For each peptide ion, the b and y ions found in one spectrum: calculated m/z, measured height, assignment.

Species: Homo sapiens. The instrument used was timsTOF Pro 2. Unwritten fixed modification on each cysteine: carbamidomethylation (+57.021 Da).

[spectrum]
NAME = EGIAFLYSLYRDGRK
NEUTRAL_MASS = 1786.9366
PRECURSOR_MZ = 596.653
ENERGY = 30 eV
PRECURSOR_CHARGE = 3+
mass/charge int annotation
300.155 36 b3
360.235 33 y3
371.193 13 b4
497.775 49 y8++
579.307 91 y9++
635.849 92 y10++
709.383 83 y11++
744.902 100 y12++
801.444 27 y13++
829.954 16 y14++
907.511 25 y7

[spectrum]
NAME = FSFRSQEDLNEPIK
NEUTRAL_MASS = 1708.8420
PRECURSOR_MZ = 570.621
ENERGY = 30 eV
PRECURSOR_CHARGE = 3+
mass/charge int annotation
357.250 13 y3
486.292 83 y4
543.277 57 y9++
677.307 82 b11++
713.419 95 y6
738.378 100 y12++
781.894 42 y13++
782.376 8 b13++
828.446 50 y7
882.410 48 b7
957.489 41 y8
997.437 52 b8
1110.521 66 b9

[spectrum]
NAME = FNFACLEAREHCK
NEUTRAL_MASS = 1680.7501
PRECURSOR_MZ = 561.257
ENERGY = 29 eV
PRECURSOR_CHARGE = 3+
mass/charge int annotation
262.119 69 b2
307.143 14 y2
365.177 52 y5++
400.695 31 y6++
409.187 31 b3
444.202 32 y3
465.217 34 y7++
521.759 25 y8++
555.263 45 b9++
573.245 38 y4
601.774 92 y9++
637.292 100 y10++
688.314 30 b11++
710.827 94 y11++
729.346 28 y5
767.848 38 y12++
768.330 46 b12++
800.383 17 y6
929.426 8 y7
1042.510 20 y8
1202.541 6 y9
1273.578 16 y10

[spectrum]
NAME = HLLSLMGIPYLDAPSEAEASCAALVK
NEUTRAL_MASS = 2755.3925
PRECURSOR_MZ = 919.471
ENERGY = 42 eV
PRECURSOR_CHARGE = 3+
mass/charge int annotation
359.265 49 y3
376.710 48 b7++
430.302 40 y4
433.252 40 b8++
451.266 31 b4
481.778 55 b9++
501.340 52 y5
564.350 16 b5
619.852 43 b11++
661.370 10 y6
666.827 70 y13++
677.365 82 b12++
695.391 18 b6
702.345 31 y14++
712.884 34 b13++
748.402 45 y7
752.412 38 b7
759.859 35 y15++
816.401 45 y16++
819.439 43 y8
865.496 100 b8
869.448 20 b16++
904.966 7 b17++
946.459 51 y18++
948.482 55 y9
962.549 13 b9
969.487 26 b18++
1003.001 28 y19++
1019.519 50 y10
1125.613 13 b10
1148.562 21 y11
1235.594 15 y12
1238.697 36 b11
1305.651 31 b25++
1332.646 22 y13
1353.724 19 b12
1403.683 26 y14
1424.761 27 b13
1518.710 9 y15

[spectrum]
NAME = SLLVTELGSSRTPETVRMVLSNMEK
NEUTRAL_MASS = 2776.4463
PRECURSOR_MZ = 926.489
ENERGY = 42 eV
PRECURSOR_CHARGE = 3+
mass/charge int annotation
314.207 100 b3
643.366 48 b6
767.392 56 y13++
817.916 41 y14++
1029.057 63 b19++
1068.051 63 y19++
1129.115 66 b21++
1143.637 51 b11
1183.096 7 y21++
1232.630 82 y22++
1251.656 76 b23++

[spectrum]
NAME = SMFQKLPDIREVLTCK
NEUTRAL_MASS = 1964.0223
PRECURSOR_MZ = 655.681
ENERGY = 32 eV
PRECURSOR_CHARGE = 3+
mass/charge int annotation
366.148 42 b3
494.207 27 b4
509.789 68 y8++
615.829 31 y10++
622.302 22 b5
672.371 100 y11++
673.350 18 b11++
735.386 66 b6
736.419 25 y12++
779.427 45 b13++
800.448 43 y13++
829.950 33 b14++
873.982 38 y14++
909.966 39 b15++
947.466 3 b8
1018.571 15 y8
1230.651 15 y10

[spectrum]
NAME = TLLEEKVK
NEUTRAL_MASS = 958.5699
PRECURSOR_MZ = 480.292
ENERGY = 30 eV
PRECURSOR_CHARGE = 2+
mass/charge int annotation
215.139 10 b2
246.181 9 y2
374.276 8 y3
457.266 12 b4
503.319 40 y4
586.308 9 b5
632.361 22 y5
714.403 6 b6
745.445 100 y6
813.472 6 b7
858.529 15 y7